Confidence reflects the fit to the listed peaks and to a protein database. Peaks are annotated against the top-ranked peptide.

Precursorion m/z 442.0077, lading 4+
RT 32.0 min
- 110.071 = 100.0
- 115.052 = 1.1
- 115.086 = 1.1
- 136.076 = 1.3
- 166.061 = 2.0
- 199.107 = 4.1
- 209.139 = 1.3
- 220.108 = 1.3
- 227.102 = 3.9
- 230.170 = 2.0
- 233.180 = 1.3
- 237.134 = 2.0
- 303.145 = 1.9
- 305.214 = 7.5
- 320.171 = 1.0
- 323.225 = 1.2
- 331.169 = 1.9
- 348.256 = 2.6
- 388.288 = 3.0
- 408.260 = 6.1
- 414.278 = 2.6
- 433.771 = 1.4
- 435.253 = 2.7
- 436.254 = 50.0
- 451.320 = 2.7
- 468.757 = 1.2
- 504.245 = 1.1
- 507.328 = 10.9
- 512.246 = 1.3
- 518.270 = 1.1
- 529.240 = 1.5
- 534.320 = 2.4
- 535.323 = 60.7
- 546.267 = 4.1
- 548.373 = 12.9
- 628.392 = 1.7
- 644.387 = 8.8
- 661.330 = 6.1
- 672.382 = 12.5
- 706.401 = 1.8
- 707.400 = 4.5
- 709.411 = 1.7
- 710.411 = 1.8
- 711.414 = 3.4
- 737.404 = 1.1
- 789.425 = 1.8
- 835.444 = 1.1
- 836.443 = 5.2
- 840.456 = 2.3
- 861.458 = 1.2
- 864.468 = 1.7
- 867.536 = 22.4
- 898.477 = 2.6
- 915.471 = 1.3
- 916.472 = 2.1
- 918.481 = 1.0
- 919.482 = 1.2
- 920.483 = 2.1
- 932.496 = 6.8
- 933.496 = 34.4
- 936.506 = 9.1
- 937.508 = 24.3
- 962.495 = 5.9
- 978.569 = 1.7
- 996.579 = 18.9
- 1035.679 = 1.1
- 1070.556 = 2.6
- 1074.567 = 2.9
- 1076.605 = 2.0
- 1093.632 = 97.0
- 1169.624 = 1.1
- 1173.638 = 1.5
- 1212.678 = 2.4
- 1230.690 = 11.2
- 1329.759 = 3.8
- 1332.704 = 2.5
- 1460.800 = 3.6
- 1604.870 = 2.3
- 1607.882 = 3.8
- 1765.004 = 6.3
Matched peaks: 451.320 [y1 +K[TMTpro]], 548.373 [y2 +P], 867.536 [y4 +YR], 996.579 [y5 +E], 1093.632 [y6 +P], 1230.690 [y7 +H], 1329.759 [y8 +V], 436.254 [b1 +[TMTpro]-M], 535.323 [b2 +V], 672.382 [b3 +H], 898.477 [b5 +PE], 978.569 [y5-H2O], 1076.605 [y6-NH3], 1212.678 [y7-H2O], 408.260 [a1], 507.328 [a2], 644.387 [a3], 1765.004 [prec], 199.107 [PE-CO internal], 209.139 [VH-CO internal], 227.102 [PE internal], 237.134 [VH internal], 320.171 [YR internal], 546.267 [PEYR internal], 110.071 [Imm-H], 136.076 [Imm-Y], 305.214 [tag ion]
Assignment: [TMTpro]-MVHPEYRPK[TMTpro] - 0.99
Modified residues: a TMTpro tag on the N-terminus and a TMTpro tag on K9; Elemental formula: C68[13C]14H131N17[15N]4O19S; Share of listed intensity explained: 72%; Bond coverage: 7 of 8; Protein match: Casein kinase II subunit beta (Csnk2b, P67874); Precursor neutral mass: 1764.002 Da; Peptide ends: one end was not made by the enzyme

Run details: The sample under study is from Rattus norvegicus. Experimental condition: material: hippocampus; time: aged (70 weeks old at start); tmt mix: ethanol gavage and water gavage rats; fraction: 11. Cleaved with trypsin. The spectra were recorded on Q Exactive HF.